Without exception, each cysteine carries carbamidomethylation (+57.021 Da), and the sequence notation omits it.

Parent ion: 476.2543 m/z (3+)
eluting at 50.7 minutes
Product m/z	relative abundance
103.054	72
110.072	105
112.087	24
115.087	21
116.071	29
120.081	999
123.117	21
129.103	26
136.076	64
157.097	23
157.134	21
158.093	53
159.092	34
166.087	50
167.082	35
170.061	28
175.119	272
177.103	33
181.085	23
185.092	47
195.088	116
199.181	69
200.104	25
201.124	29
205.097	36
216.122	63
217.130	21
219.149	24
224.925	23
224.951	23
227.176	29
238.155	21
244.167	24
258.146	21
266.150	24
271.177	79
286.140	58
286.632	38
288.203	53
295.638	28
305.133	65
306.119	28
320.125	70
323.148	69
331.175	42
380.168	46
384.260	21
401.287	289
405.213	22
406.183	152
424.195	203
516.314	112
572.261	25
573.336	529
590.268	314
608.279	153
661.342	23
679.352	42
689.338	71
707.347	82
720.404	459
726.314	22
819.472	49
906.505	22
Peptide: HGQTPSVFGDLLR
Conf.: very high
PTMs: none; Elemental formula: C63H99N19O19; Error: +3.2 ppm; Protein match: histidine kinase (OGH68_12040, A0ABY6I571); Protein positions: 175-187; Organism: Streptomyces peucetius; Precursor neutral mass: 1425.741 Da; Residues the ladder does not order: H1-G2
Fragment matches: 110.072 is imm(H) | 112.087 is imm(R-NH3) | 120.081 is imm(F) | 157.097 is internal PS-CO | 158.093 is y1-NH3 | 167.082 is internal PS-H2O | 175.119 is y1 | 177.103 is internal FG-CO | 185.092 is internal PS | 195.088 is b2 | 199.181 is internal LL-CO | 205.097 is internal FG | 227.176 is internal LL | 271.177 is y2-NH3 | 286.140 is internal TPS | 288.203 is y2 | 295.638 is b6-H2O++ | 305.133 is b3-H2O | 306.119 is b3-NH3 | 320.125 is internal FGD | 323.148 is b3 | 384.260 is y3-NH3 | 401.287 is y3 | 406.183 is b4-H2O | 424.195 is b4 | 516.314 is y4 | 573.336 is y5 | 590.268 is b6-H2O | 608.279 is b6 | 679.352 is a7 | 689.338 is b7-H2O | 707.347 is b7 | 720.404 is y6 | 819.472 is y7 | 906.505 is y8

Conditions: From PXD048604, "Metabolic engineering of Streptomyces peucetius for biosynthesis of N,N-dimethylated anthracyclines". The sample was obtained from Streptomyces peucetius subsp. caesius. The digestion used trypsin. Acquisition: HCD on Q Exactive HF.